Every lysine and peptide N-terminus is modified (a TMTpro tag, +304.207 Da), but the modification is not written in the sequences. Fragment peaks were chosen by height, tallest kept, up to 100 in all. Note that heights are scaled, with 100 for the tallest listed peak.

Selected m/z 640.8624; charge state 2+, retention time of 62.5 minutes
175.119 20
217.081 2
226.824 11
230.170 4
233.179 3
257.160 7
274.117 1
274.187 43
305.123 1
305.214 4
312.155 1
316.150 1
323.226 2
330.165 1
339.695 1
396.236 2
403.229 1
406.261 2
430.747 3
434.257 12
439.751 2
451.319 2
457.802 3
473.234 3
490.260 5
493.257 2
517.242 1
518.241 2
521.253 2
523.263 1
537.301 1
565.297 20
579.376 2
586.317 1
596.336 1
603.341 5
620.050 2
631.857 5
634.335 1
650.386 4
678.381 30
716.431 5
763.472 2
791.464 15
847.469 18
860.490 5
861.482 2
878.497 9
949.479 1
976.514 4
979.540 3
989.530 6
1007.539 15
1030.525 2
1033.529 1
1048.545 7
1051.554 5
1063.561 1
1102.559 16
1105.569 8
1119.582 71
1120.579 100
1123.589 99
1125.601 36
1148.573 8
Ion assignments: 175.119 y1 +R, 274.187 y2 +V, 403.229 y3 +E, 490.260 y4 +S, 603.341 y5 +I, 716.431 y6 +I, 847.469 y7 +M, 434.257 b1 +E, 565.297 b2 +M, 678.381 b3 +I, 791.464 b4 +I, 878.497 b5 +S, 1007.539 b6 +E, 257.160 y2-NH3, 473.234 y4-NH3, 586.317 y5-NH3, 860.490 b5-H2O, 989.530 b6-H2O, 406.261 a1, 537.301 a2, 650.386 a3, 763.472 a4, 979.540 a6, 631.857 precursor-H2O++, 312.155 internal-ISE-H2O, 316.150 internal-SEV, 330.165 internal-ISE, 305.214 whole tag
Likeliest peptide: EMIISEVR
P(correct): 0.99
Monoisotopic mass: 1279.7131 Da
Error: -2.2 ppm
Share of listed intensity explained: 37%
Backbone bonds with an ion: 7 of 7
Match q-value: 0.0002
Measured neutral mass: 1279.710 Da

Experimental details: The peptides come from proteins digested with trypsin. Acquisition instrument: Orbitrap Fusion Lumos.